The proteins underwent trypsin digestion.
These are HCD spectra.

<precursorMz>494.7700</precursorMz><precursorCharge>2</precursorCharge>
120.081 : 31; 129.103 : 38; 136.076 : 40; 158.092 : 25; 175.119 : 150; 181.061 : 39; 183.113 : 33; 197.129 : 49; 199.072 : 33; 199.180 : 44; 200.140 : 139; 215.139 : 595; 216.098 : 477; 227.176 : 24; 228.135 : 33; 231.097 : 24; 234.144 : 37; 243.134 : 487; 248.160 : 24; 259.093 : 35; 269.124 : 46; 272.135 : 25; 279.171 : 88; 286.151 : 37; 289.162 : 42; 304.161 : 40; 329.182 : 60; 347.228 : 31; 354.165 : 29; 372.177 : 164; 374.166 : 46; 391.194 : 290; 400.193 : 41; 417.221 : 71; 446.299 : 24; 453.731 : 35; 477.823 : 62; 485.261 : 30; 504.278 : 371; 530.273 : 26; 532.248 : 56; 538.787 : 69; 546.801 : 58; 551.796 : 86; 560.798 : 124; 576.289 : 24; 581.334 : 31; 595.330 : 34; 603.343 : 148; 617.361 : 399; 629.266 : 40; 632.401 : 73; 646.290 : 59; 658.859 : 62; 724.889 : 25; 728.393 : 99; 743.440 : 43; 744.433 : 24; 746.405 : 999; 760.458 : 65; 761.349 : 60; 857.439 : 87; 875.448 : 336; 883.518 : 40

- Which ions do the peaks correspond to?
  158.092 (y1-NH3), 175.119 (y1), 199.180 (internal LL-CO), 215.139 (a2), 227.176 (internal LL), 231.097 (internal EE-CO), 243.134 (b2), 259.093 (internal EE), 286.151 (y2-H2O), 304.161 (y2), 354.165 (b3-H2O), 372.177 (b3), 374.166 (y3-NH3), 391.194 (y3), 485.261 (b4), 504.278 (y4), 617.361 (y5), 728.393 (y6-H2O), 746.405 (y6), 857.439 (y7-H2O), 875.448 (y7)

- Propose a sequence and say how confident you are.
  {"LEELLSER": "99%"}

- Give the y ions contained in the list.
  y1, y2, y3, y4, y5, y6 and y7.

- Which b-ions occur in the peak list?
  b2, b3 and b4.

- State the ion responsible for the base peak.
  The peak at m/z 746.405 belongs to y6, i.e. the last 6 residues (ELLSER), charge 1+.